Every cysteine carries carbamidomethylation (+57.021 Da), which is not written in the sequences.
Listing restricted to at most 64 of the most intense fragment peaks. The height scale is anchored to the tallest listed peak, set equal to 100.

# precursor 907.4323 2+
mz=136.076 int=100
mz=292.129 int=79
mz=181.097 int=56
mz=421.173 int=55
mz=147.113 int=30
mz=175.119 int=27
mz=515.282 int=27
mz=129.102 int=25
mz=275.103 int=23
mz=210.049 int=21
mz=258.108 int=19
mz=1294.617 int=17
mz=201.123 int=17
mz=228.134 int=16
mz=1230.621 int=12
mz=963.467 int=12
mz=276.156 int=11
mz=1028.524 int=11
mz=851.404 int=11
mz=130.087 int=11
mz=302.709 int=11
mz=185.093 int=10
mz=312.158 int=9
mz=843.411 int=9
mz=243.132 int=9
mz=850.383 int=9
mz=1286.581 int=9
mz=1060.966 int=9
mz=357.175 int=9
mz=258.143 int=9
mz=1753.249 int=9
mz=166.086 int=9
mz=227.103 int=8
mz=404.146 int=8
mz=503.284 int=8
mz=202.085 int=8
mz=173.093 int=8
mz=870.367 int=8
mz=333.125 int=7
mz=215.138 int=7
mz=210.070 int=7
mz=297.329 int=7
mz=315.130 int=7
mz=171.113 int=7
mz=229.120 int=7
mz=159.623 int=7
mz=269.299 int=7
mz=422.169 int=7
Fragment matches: 129.102 is y1-H2O | 130.087 is y1-NH3 | 136.076 is Y immonium | 147.113 is y1 | 201.123 is VT internal | 215.138 is EI-CO internal | 228.134 is NI internal | 229.120 is EV internal | 243.132 is EI internal | 258.108 is QE internal | 258.143 is y2-H2O | 275.103 is b2-NH3 | 276.156 is y2 | 292.129 is b2 | 333.125 is M(ox)AN internal | 357.175 is QEV internal | 404.146 is b3-NH3 | 421.173 is b3 | 503.284 is y4 | 1028.524 is y9-CH4SO | 1230.621 is y11-CH4SO | 1294.617 is y11
Proposed peptide: YQEVTTEIEM(ox)ANIEK
Chance of being right: 0.99
Other possibilities: -
Calculated mass: 1812.8451 Da
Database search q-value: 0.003
From protein: Cell division cycle 5-like protein (cdc-5l, G5EFC4)
Organism: Caenorhabditis elegans
Order taken from the database: Y1-Q2, T5-A11, N12-I13

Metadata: Species in the dataset: Caenorhabditis elegans and Homo sapiens. enzyme=trypsin. Fragmentation: HCD; instrument: Q Exactive HF.